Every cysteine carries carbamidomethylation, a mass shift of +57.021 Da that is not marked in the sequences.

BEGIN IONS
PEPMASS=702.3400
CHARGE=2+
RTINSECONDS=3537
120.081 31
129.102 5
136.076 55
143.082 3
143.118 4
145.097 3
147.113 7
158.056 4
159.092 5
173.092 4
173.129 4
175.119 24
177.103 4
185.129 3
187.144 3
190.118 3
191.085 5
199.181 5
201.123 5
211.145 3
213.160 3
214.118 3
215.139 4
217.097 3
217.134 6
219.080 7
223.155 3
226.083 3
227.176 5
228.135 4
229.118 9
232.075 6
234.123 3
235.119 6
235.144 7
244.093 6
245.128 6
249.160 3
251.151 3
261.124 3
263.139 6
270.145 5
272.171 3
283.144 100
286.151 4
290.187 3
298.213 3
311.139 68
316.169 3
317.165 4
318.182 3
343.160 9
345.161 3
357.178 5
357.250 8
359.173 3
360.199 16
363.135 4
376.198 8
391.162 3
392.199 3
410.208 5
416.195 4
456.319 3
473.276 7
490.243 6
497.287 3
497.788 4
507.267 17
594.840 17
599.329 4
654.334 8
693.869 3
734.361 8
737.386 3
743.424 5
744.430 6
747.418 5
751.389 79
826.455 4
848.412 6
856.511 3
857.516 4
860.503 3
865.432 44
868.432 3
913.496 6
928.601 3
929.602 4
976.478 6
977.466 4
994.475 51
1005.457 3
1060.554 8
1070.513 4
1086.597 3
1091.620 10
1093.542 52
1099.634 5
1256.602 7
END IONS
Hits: {"FYVENPFFGQR": 0.99}
Modified residues: none
Elemental formula: C68H90N16O17
Mass error: -1.1 ppm
Intensity explained: 68%
Source protein: Protein-arginine deiminase type-2 (PADI2, Q9Y2J8)
Protein positions: 215-225
Observed mass: 1402.665 Da
Order not shown by the fragments: G9-Q10
Matched peaks:
y1 175.119
y3 360.199
y4 507.267
y5 654.334
y6 751.389
y6²⁺ 376.198
y7 865.432
y8 994.475
y9 1093.542
y10 1256.602
b2 311.139
b3 410.208
y2-NH3 286.151
y4-NH3 490.243
y6-NH3 734.361
y7-NH3 848.412
b3-H2O 392.199
a2 283.144
int(VE-CO) 201.123
int(PF-CO) 217.134
int(EN-H2O) 226.083
int(VE) 229.118
int(YV-CO) 235.144
int(EN) 244.093
int(PF) 245.128
int(YV) 263.139
int(VEN) 343.160
int(NPF) 359.173
imm. F 120.081
imm. Y 136.076

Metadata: organism=Homo sapiens. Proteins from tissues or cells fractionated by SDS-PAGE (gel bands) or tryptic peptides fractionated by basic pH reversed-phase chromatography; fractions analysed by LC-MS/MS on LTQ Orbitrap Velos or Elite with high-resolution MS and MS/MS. Recorded for this sample: clinical group: histologically normal; time: adult; material: monocytes; extract: basic reversed-phase peptide fractionation; method: basic reversed-phase fractionation, LTQ Orbitrap Elite; fraction: 05. Method used for fragmentation: HCD.